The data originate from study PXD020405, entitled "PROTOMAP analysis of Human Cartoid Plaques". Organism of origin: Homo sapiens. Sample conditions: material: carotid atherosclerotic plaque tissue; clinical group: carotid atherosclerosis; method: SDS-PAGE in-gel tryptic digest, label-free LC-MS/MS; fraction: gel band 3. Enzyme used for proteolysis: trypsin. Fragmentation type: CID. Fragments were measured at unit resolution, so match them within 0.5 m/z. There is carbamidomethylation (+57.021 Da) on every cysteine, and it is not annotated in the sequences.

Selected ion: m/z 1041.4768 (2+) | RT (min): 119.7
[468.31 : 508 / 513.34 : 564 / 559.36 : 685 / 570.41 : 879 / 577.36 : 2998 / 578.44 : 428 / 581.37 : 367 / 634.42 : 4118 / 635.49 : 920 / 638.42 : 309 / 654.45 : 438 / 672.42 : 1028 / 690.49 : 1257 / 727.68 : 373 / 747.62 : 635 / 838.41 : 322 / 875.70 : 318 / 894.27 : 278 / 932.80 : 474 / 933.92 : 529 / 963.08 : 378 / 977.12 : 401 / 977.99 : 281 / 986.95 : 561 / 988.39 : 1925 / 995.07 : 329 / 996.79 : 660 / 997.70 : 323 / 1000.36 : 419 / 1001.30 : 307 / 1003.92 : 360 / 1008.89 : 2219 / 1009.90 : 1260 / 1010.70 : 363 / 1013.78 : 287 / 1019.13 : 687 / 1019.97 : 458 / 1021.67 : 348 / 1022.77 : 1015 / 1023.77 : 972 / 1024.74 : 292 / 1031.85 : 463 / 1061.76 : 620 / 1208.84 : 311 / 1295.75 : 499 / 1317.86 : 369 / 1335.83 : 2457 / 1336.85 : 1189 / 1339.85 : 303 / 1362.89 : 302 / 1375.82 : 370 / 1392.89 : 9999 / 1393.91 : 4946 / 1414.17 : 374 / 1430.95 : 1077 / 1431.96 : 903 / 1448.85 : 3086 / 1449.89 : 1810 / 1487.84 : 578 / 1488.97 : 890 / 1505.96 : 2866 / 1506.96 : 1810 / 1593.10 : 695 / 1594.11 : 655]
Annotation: no ion series assigned
Call: no reliable match